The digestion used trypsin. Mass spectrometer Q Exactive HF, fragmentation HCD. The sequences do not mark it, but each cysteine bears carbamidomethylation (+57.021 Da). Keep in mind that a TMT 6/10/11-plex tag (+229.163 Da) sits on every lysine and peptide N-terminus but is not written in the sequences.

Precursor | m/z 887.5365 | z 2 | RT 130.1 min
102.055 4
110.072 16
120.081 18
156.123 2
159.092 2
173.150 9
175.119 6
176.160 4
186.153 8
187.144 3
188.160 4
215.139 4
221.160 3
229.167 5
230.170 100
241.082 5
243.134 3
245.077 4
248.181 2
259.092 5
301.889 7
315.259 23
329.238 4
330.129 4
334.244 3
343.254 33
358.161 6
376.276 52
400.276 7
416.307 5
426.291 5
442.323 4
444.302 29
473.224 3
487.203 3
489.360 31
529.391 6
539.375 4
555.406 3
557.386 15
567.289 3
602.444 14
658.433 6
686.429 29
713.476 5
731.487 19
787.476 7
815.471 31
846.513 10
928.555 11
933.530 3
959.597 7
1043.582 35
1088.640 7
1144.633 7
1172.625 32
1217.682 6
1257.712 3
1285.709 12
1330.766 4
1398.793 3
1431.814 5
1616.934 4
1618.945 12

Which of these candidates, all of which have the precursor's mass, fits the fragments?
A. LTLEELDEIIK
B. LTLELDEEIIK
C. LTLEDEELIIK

Choose A, LTLEELDEIIK. b and y ions matched: 20 for A, 16 for B and 14 for C.

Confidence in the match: secure
Marked peaks: 230.170 -> whole tag, 376.276 -> y1, 1043.582 -> b7, 343.254 -> b1, 1172.625 -> b8, 815.471 -> b5, 489.360 -> y2, 686.429 -> b4, 444.302 -> b2, 315.259 -> a1, 731.487 -> y4, 557.386 -> b3, 602.444 -> y3, 1285.709 -> b9, 928.555 -> b6, 846.513 -> y5, 1088.640 -> y7, 959.597 -> y6, 787.476 -> a5, 1144.633 -> a8, 529.391 -> a3, 658.433 -> a4, 358.161 -> int. ELD, 1217.682 -> y8, 259.092 -> int. EE, 1431.814 -> y10, 416.307 -> a2, 426.291 -> b2-18, 713.476 -> y4-18, 241.082 -> int. EE-18, 102.055 -> E immonium, 539.375 -> b3-18, 215.139 -> int. TL, 245.077 -> int. DE, 1330.766 -> y9, 1398.793 -> b10, 187.144 -> int. TL-28, 473.224 -> int. TLEE, 243.134 -> int. LE, 487.203 -> int. EELD, 1257.712 -> a9